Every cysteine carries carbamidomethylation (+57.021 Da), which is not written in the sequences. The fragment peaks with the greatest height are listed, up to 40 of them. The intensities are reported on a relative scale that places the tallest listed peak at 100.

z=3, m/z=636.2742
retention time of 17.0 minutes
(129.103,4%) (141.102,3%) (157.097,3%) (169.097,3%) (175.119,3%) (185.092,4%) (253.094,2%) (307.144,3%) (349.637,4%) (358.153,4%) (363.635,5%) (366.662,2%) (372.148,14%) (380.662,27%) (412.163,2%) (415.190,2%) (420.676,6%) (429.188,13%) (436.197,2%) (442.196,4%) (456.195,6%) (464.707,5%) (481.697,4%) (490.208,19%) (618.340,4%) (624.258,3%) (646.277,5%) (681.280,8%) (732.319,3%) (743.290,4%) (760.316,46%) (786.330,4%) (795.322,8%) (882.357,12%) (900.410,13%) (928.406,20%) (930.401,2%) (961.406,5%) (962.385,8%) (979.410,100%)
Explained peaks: y1 +R at 175.12, y3 +TC at 436.20, y5 +GM at 624.26, y6 +G at 681.28, y7 +N at 795.32, y8 +S at 882.36, y9 +P at 979.41, y9^2 at 490.21, b5 at 646.28, b6 +N at 760.32, b6^2 at 380.66, b7^2 +P at 429.19, b8 +A at 928.41, b8^2 at 464.71, y9-18 at 961.41, y9-17 at 962.39, y9-17^2 at 481.70, b6-17 at 743.29, b6-17^2 at 372.15, b7-17^2 at 420.68, b8-17^2 at 456.20, a6 at 732.32, a8 at 900.41, internal PA-28 at 141.10, internal PS-28 at 157.10, internal PA at 169.10, internal PS at 185.09
Potential peptides:
1. SRQCNNPAPSNGGMTCR: 0.99
Calculated monoisotopic mass: 1905.7992 Da
Explained intensity: 89%
Cleavages seen: 10 of 16
Neutral mass: 1905.801 Da
Order not fixed by the main ion series: S1-N5, G13-M14, T15-C16

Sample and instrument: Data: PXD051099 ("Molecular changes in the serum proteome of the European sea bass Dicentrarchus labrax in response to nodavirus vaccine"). The sample analysed here came from Dicentrarchus labrax. Experimental condition: material: blood serum. The proteins had been digested by trypsin. MS instrument: Orbitrap Exploris 480.